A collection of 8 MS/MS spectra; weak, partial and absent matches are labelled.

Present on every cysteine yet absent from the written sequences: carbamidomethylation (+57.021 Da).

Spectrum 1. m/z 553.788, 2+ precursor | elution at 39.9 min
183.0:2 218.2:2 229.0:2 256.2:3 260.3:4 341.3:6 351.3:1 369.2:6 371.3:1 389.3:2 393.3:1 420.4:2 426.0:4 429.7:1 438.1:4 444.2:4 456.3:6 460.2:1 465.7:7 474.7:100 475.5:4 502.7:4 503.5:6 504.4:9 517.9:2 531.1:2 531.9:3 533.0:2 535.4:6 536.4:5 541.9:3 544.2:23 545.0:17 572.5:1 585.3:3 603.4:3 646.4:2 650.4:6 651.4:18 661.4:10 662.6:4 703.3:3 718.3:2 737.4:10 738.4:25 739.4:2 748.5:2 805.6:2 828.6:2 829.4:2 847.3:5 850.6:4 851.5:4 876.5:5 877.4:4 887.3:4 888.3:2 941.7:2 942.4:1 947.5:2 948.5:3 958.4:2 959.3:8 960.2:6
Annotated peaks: none
Shortlist: no confident match

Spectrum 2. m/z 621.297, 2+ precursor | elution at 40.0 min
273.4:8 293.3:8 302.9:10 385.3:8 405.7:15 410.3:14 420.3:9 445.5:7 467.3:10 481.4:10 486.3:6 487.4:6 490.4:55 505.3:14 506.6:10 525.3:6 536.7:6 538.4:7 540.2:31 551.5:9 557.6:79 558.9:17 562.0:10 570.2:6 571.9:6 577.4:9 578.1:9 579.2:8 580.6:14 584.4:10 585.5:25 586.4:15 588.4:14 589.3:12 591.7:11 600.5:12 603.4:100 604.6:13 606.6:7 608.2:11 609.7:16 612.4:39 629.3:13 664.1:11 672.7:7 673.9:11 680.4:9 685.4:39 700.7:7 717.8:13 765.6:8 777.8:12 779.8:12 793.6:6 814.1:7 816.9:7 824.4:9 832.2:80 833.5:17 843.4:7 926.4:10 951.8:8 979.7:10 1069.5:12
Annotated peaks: none
Shortlist: unknown

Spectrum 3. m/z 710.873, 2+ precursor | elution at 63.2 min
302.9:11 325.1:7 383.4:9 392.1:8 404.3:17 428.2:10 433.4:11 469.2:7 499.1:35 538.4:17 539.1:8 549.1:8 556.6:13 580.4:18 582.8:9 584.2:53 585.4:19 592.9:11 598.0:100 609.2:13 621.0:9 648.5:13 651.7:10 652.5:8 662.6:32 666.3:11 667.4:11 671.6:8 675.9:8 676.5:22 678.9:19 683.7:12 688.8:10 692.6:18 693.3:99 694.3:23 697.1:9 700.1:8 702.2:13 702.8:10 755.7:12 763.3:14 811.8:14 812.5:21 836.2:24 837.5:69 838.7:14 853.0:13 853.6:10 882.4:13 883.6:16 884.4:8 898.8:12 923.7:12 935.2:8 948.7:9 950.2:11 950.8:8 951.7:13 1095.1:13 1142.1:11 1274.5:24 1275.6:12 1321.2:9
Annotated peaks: none
Shortlist: not identified

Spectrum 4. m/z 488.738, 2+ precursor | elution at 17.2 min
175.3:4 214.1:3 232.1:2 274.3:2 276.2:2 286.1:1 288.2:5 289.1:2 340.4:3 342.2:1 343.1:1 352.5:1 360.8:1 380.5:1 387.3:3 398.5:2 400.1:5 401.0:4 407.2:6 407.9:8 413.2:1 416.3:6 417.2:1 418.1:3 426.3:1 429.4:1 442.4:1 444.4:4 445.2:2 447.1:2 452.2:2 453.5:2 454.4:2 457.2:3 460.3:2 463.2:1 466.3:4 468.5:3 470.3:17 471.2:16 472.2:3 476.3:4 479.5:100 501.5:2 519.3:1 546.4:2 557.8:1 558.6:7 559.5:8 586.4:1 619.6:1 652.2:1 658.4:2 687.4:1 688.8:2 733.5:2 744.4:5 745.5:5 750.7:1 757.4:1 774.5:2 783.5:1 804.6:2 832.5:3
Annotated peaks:
m/z 175.3: y1
m/z 832.5: y7
m/z 407.9: y7-H2O++
m/z 479.5: precursor-H2O++
Shortlist:
1) SGNVIDTDR - 0.70

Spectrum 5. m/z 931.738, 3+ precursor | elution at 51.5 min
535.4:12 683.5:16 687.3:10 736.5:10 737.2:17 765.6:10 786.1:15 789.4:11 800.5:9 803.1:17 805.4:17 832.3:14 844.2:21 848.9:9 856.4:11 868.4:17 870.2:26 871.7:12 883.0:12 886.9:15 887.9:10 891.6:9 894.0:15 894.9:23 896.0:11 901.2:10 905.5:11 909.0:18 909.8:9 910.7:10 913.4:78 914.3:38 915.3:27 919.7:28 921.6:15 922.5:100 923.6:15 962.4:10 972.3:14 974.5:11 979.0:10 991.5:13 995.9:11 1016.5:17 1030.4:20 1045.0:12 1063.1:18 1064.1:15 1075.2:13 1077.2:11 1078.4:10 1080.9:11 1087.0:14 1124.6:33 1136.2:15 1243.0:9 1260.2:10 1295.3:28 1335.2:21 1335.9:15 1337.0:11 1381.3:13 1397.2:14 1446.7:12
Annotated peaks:
m/z 765.6: y14++
m/z 687.3: b8
m/z 1260.2: b23++
m/z 1124.6: b20-H2O++
Shortlist:
1) VAGGDEASWCCACYELTFTSGPVAGK - 0.60

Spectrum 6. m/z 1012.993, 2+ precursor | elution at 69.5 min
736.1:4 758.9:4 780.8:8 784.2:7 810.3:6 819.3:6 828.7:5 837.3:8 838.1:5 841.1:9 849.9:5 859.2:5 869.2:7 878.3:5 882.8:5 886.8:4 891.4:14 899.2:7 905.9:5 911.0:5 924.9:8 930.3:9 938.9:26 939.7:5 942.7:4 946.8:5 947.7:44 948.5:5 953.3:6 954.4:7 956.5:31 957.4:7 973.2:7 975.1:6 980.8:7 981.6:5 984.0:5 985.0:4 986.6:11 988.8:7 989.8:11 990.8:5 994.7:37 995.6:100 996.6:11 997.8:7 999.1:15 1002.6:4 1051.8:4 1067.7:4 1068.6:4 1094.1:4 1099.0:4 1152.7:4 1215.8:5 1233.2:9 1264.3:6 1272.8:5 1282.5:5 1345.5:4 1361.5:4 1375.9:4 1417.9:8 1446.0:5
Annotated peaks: none
Shortlist: no peptide assigned

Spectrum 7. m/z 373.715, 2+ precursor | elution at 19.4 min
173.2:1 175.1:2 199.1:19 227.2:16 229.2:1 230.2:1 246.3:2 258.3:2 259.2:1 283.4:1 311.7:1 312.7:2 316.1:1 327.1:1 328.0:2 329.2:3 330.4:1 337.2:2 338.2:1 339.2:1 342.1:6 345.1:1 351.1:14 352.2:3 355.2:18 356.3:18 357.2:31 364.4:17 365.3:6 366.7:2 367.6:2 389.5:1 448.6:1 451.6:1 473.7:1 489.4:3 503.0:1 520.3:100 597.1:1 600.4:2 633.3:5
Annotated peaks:
m/z 246.3: y2
m/z 520.3: y5
m/z 633.3: y6
m/z 227.2: b2
m/z 600.4: b6
m/z 199.1: a2
Shortlist:
1) LLGCGVK - 0.55

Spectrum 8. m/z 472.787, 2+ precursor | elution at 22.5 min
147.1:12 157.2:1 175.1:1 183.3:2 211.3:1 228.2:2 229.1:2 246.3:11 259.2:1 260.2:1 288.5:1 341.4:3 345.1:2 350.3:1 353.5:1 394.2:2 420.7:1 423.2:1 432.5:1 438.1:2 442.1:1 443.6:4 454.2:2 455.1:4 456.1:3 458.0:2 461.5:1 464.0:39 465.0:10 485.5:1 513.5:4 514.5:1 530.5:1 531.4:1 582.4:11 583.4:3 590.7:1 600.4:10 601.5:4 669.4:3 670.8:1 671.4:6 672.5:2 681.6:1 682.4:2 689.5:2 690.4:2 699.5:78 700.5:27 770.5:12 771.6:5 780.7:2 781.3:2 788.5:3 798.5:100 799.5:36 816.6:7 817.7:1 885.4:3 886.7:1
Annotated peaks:
m/z 147.1: y1
m/z 246.3: y2
m/z 689.5: y6
m/z 788.5: y7
m/z 513.5: b4
m/z 600.4: b5
m/z 699.5: b6
m/z 798.5: b7
m/z 582.4: b5-H2O
m/z 770.5: y7-H2O or a7
m/z 464.0: precursor-H2O++
m/z 514.5: b4 isotope
m/z 601.5: b5 isotope
m/z 700.5: b6 isotope
m/z 799.5: b7 isotope
Shortlist:
1) RVWASVVK - 0.98
Bonds covered: 6 of 7

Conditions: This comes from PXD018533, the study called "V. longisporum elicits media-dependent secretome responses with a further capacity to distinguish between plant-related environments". Sample origin: Verticillium longisporum. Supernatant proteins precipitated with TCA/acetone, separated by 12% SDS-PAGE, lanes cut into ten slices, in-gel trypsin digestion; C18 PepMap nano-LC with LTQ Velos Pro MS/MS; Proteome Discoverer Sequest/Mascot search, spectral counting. Sample conditions: strain: Vl43; material: culture supernatant (exoproteome); medium: simulated xylem medium; time: 4 days in test medium after 4 days pre-culture. The protease used was trypsin. For these measurements the instrument was LTQ Orbitrap Velos and fragmentation was done by CID. Fragments were measured at unit resolution, so match them within 0.5 m/z.